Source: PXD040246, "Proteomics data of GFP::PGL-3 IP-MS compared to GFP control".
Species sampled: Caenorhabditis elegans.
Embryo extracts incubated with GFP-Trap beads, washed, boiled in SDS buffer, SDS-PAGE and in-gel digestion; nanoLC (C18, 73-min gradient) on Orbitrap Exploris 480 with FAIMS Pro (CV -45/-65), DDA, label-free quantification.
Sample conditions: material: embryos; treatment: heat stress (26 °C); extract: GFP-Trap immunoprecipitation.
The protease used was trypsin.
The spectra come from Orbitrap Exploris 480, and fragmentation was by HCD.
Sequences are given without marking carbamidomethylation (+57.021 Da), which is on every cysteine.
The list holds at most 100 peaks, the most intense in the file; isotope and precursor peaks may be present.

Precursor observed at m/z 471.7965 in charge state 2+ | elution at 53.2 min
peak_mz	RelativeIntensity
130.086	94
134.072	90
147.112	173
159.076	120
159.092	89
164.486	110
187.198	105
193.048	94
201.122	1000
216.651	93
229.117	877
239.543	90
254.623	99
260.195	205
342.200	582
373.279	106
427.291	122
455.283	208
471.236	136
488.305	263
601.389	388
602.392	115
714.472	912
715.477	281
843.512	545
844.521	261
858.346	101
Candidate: VELIDILK [high, 99%]
Modifications: none | Elemental formula: C44H79N9O13 | Mass error: -1.4 ppm | Explained intensity: 84% | Bond coverage: 7 of 7 | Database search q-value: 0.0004 | Species: Caenorhabditis elegans | Measured neutral mass: 941.578 Da | Residues whose order the peaks leave open: none
Identified fragments:
| m/z | ion |
|---|---|
| 130.086 | y1-NH3 |
| 147.112 | y1 |
| 201.122 | a2 |
| 229.117 | b2 |
| 260.195 | y2 |
| 342.200 | b3 |
| 373.279 | y3 |
| 427.291 | a4 |
| 455.283 | b4 |
| 488.305 | y4 |
| 601.389 | y5 |
| 602.392 | y5 M+1 |
| 714.472 | y6 |
| 715.477 | y6 M+1 |
| 843.512 | y7 |
| 844.521 | y7 M+1 |